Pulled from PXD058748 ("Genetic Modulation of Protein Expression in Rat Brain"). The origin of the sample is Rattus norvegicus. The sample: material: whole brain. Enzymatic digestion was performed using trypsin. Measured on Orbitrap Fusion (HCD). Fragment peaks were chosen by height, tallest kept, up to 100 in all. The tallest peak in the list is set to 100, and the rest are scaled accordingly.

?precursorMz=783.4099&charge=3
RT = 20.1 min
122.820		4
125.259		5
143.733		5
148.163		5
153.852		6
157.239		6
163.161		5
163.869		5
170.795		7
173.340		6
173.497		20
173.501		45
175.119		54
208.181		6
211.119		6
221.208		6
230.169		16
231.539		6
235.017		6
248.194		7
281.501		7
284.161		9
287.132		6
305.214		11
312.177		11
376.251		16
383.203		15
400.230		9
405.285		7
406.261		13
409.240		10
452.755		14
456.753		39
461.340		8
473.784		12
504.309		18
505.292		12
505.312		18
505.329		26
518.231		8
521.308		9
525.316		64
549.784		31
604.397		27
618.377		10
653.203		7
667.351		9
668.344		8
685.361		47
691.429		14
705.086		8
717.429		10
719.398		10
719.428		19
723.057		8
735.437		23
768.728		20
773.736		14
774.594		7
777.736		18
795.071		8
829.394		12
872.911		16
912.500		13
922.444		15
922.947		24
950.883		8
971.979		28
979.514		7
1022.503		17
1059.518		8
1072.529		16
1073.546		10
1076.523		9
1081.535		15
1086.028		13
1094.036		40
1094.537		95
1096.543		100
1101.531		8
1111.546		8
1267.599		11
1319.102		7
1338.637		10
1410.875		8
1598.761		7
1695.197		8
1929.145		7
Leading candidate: (tmtpro)-TVVSSGSAAGEGEARPSTPQR 90%
Error: +1.1 ppm; Explained intensity: 34%; Bond coverage: 9 of 20; From protein: XK-related protein 4 (Xkr4, Q5GH59); Position in protein: 191-211; Species: Rattus norvegicus; Order taken from the database: S5-E11, G12-E13, A14-R15, P16-T18, P19-Q20
Annotation: y1 175.12, y6 685.36, y8++ 456.75, y10++ 549.78, y20++ 971.98, b3 604.40, b2 505.33, y19++ isotope 922.95, p-NH3+++ 777.74, y18++ 872.91, y3-NH3 383.20, y10-NH3 1081.54, y19++ 922.44, b4 691.43, y8 912.50, b1 406.26, y17++ 829.39, cleaved tag 305.21, y12-NH3 1267.60, y13-NH3 1338.64, y6-H2O 667.35, y3 400.23, int. GSAA 287.13